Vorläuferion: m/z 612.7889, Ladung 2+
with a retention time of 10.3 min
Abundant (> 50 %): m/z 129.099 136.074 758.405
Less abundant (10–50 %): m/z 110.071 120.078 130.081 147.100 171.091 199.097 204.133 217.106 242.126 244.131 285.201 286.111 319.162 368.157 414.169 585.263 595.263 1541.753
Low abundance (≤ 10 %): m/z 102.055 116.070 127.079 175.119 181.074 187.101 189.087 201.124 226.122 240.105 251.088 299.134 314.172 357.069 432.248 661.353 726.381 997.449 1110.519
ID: ESSYPTLDNAK 60%
Neutral mass: 1223.563 Da
Annotation: 758.405 [y7]; 136.074 [immonium Y]; 661.353 [y6]; 102.055 [a1]; 201.124 [y2-NH3]; 189.087 [a2]

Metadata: Digestion protease: trypsin.